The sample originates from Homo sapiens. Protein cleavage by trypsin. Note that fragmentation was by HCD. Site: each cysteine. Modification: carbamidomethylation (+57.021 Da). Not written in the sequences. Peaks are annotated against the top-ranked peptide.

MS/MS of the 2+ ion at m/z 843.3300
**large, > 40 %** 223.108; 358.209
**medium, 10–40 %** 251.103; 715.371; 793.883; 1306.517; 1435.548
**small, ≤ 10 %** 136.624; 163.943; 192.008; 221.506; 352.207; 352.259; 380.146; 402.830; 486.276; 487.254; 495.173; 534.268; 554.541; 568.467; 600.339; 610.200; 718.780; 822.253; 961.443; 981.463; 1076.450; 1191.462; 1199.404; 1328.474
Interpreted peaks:
m/z 358.209: y3
m/z 223.108: a2
m/z 251.103: b2
m/z 1435.548: y12
m/z 1306.517: y11
m/z 715.371: y6
m/z 487.254: y4
m/z 1076.450: y9
m/z 600.339: y5
m/z 961.443: y8
m/z 380.146: b3
m/z 822.253: b7-18
m/z 1199.404: b10
m/z 610.200: b5
m/z 495.173: b4
Candidate peptides:
#1 SYEDDDDMDLQ(deam)PNK (confidence 0.99)
Calculated monoisotopic mass: 1684.6410 Da
Bond coverage: 9 of 13
Source protein: Mini-chromosome maintenance complex-binding protein (MCMBP, Q9BTE3)
Location: 167-180
Organism: Homo sapiens